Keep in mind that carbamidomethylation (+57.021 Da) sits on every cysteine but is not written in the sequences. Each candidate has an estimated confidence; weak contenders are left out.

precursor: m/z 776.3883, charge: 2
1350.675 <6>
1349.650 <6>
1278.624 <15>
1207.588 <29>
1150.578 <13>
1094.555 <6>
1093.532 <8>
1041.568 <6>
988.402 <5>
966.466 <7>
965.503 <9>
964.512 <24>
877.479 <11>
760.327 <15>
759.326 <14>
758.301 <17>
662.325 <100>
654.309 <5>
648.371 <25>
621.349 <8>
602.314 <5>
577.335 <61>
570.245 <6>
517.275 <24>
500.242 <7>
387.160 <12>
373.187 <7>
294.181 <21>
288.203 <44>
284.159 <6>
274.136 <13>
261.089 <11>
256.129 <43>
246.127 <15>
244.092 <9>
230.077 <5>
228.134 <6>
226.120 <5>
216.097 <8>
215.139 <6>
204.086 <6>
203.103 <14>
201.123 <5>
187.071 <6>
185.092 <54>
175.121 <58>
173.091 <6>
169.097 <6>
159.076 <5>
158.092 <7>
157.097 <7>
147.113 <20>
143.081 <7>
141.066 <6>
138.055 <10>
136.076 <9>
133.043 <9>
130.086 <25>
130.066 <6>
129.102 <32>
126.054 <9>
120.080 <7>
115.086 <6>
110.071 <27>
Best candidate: TTAAGGESTQAPSVFK (secure)
Theoretical neutral mass: 1550.7577 Da
Error: +2.8 ppm
Cleavages seen: 10 of 15
Source protein: Microtubule-associated protein (MAP2, A0A5F9CBQ4)
Location: 1513-1528
Protein's organism: Oryctolagus cuniculus
Order not shown by the fragments: G6-E7, T9-Q10, P12-V14
Annotation: 147.113 (y1+), 294.181 (y2+), 577.335 (y5+), 648.371 (y6+), 877.479 (y8+), 964.512 (y9+), 1150.578 (y11+), 1207.588 (y12+), 1278.624 (y13+), 203.103 (b2+), 274.136 (b3+), 129.102 (y1-H2O+), 130.086 (y1-NH3+), 185.092 (b2-H2O+), 256.129 (b3-H2O+), 570.245 (b7-H2O+), 244.092 (internal GGE), 284.159 (internal PSV), 120.080 (Imm-F)

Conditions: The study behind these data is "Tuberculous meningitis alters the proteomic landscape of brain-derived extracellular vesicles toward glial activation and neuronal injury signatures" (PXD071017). The sample was sourced from Oryctolagus cuniculus. Sample details: material: brain-derived extracellular vesicles. The protease used was trypsin. Mass spectrometer: Orbitrap Exploris 240.